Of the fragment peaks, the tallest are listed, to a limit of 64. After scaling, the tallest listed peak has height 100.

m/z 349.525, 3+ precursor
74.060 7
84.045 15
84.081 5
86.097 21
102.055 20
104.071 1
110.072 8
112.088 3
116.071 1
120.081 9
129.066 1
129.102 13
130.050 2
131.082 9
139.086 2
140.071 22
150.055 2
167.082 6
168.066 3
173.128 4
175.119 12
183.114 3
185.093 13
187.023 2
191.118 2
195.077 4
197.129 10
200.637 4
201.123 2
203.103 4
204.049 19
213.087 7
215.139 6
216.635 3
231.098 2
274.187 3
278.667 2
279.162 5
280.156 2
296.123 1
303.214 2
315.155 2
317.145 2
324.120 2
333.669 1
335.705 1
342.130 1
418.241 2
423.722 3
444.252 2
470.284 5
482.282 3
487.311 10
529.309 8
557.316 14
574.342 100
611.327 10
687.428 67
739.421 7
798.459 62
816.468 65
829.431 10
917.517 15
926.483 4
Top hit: ETEISGRVR - 0.99
Formula: C42H75N15O16; Intensity explained: 68%; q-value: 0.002; Observed mass: 1045.553 Da; Order taken from the database: G6-R7
Labelled peaks: immonium T (74.060); immonium E-H2O (84.045); immonium L/I (86.097); a1 (102.055); immonium R-NH3 (112.088); internal-IS-CO (173.128); y1 (175.119); internal-IS-H2O (183.114); internal-IS (201.123); a2 (203.103); b2-H2O (213.087); b2 (231.098); y2 (274.187); y5-H2O++ (278.667); y5-NH3++ (279.162); y6-NH3++ (335.705); b3-H2O (342.130); y4-NH3 (470.284); y4 (487.311); y5-NH3 (557.316); y5 (574.342); y6 (687.428); y7-H2O (798.459); y7 (816.468); y8 (917.517)

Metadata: Species: Homo sapiens. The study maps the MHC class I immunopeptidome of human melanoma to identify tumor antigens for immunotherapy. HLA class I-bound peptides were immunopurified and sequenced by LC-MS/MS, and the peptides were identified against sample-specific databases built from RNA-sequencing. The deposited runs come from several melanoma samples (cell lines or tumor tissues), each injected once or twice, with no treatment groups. The sample: extract: MHC class I immunoprecipitated peptides. The peptides went into the measurement without being digested by a protease. The mass spectrometer used for acquisition was orbitrap.